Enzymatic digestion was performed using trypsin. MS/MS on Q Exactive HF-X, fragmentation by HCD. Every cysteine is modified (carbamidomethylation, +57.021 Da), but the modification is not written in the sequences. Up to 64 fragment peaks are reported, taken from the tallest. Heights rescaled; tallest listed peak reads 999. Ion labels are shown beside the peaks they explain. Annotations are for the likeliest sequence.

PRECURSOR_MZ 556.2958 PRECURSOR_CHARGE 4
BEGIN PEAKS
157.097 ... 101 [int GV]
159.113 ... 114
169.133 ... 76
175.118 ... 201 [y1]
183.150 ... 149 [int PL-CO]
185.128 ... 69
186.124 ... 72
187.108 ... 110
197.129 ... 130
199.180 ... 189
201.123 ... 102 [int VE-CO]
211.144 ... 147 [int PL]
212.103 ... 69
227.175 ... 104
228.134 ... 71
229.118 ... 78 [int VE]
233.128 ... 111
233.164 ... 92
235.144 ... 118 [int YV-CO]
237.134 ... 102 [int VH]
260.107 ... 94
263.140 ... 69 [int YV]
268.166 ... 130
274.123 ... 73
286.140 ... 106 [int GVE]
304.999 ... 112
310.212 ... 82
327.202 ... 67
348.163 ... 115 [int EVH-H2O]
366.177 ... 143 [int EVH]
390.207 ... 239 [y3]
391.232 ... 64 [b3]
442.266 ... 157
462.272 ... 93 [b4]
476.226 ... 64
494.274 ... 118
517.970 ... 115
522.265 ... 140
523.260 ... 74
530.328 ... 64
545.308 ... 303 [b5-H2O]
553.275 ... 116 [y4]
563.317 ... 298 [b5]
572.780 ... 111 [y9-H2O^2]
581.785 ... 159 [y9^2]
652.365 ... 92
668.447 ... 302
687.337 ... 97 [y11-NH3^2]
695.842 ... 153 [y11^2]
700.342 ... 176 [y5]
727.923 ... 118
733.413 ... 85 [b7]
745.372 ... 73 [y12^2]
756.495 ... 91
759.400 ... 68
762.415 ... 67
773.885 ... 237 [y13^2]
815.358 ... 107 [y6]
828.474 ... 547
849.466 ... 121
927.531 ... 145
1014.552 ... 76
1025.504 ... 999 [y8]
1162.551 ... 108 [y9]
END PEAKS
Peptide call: KYVATLGVEVHPLDFYTNR
Match confidence: confident
Intensity explained: 54%
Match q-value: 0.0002
Measured neutral mass: 2221.154 Da